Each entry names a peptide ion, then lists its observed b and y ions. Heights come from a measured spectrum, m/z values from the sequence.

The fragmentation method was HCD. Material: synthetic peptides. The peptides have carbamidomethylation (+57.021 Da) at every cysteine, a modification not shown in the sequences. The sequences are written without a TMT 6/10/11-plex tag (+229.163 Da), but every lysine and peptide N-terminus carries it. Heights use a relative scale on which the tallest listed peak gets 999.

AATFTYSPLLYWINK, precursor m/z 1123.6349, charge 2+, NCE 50
	301.207 = 999 b1
	372.244 = 919 b2
	376.276 = 150 y1
	473.292 = 849 b3
	490.319 = 130 y2
	603.403 = 50 y3
	620.361 = 509 b4
	721.408 = 440 b5
	789.482 = 20 y4
	884.472 = 110 b6
	971.504 = 170 b7
	1181.640 = 20 b9

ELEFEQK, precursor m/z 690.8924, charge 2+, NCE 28
	359.213 = 999 b1
	376.276 = 500 y1
	472.297 = 500 b2
	504.334 = 749 y2
	601.339 = 749 b3
	633.377 = 500 y3
	748.408 = 250 b4
	780.445 = 500 y4
	877.450 = 500 b5
	909.488 = 500 y5
	1022.572 = 500 y6

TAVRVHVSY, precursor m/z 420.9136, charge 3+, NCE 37
	182.081 = 450 y1
	269.113 = 150 y2
	329.216 = 470 b4^2
	331.218 = 40 b1
	378.750 = 120 b5^2
	402.255 = 100 b2
	447.280 = 999 b6^2
	496.814 = 40 b7^2
	501.323 = 110 b3
	540.330 = 20 b8^2
	657.424 = 20 b4
	756.493 = 90 b5
	893.552 = 30 b6

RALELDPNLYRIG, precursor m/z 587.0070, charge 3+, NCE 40
	189.123 = 30 y2
	193.639 = 40 b1^2
	229.158 = 20 b2^2
	285.700 = 40 b3^2
	345.224 = 30 y3
	350.221 = 320 b4^2
	406.763 = 70 b5^2
	464.277 = 999 b6^2
	508.288 = 100 y4
	512.803 = 60 b7^2
	569.825 = 160 b8^2
	621.372 = 90 y5
	626.367 = 50 b9^2
	699.435 = 90 b4
	735.415 = 110 y6
	832.468 = 619 y7
	927.546 = 100 b6
	947.495 = 20 y8

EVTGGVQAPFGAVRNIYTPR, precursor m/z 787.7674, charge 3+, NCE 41
	175.119 = 293 y1
	272.172 = 303 y2
	359.213 = 848 b1
	458.281 = 303 b2
	536.283 = 91 y4
	559.329 = 161 b3
	573.823 = 61 y10^2
	616.350 = 172 b4
	649.367 = 71 y5
	673.372 = 999 b5
	695.883 = 101 y12^2
	731.402 = 40 y13^2
	763.410 = 111 y6
	772.440 = 515 b6
	856.968 = 81 b15^2
	900.499 = 313 b7
	901.987 = 81 y17^2
	913.510 = 61 b16^2
	952.510 = 101 y18^2
	971.536 = 161 b8
	1002.045 = 81 y19^2